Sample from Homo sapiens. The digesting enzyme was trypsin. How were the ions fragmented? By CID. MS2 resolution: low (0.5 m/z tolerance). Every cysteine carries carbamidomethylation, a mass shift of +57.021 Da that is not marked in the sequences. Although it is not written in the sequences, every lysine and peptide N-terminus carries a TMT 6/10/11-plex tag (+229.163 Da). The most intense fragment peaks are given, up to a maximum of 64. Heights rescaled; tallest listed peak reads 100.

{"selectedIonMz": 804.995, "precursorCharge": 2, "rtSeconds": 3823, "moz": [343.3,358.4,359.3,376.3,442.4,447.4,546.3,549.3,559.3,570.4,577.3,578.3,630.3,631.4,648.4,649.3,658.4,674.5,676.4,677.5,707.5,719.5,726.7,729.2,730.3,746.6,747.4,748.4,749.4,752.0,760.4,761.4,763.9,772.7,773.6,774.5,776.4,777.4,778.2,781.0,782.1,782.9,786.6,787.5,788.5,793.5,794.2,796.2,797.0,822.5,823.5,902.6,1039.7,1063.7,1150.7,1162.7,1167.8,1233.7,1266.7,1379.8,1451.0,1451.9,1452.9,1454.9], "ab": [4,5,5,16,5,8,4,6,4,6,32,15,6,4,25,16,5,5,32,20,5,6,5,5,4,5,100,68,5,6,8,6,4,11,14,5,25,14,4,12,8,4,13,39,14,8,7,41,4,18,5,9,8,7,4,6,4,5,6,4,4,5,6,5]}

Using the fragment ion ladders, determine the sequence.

The precursor's neutral mass is 1607.975 Da, given m/z 804.995 and charge 2+.

Reading the y ions from the C-terminus, with water plus a proton (19.018) as the start:
y1 376.3: +357.3 = K(+229.16)
y2 447.4: +71.1 = A
y3 546.3: +98.9 = V
y4 674.5: +128.2 = Q
y5 787.5: +113.0 = L/I
y6 902.6: +115.1 = D
y7 1039.7: +137.1 = H
y8 1167.8: +128.1 = Q
y9 1266.7: +98.9 = V
Whole peptide (MH+) minus the last y ion: 342.3 = L/I with the terminal +229.16

We read the b series from the N-terminus, starting from a proton (1.007):
b1 343.3: +342.3 = L/I with the terminal +229.16
b2 442.4: +99.1 = V
b3 570.4: +128.0 = Q
b4 707.5: +137.1 = H
b5 822.5: +115.0 = D
b7 1063.7: +241.2 = a gap consistent with L/I + Q
b8 1162.7: +99.0 = V
b9 1233.7: +71.0 = A
Final b -> MH+ less water: 357.3 = K(+229.16)

The matched sequence, LVQHDLQVAK, has a theoretical mass of 1607.976 Da. Telling L from I takes more than these masses.

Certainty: 0.99
What each peak is:
376.3 → y1
447.4 → y2
546.3 → y3
674.5 → y4
787.5 → y5
902.6 → y6
1039.7 → y7
1167.8 → y8
1266.7 → y9
343.3 → b1
442.4 → b2
570.4 → b3
707.5 → b4
822.5 → b5
1063.7 → b7
1162.7 → b8
1233.7 → b9
359.3 → y1-NH3
1150.7 → y8-NH3
796.2 → parent-H2O++
788.5 → y5 iso1
823.5 → b5 iso1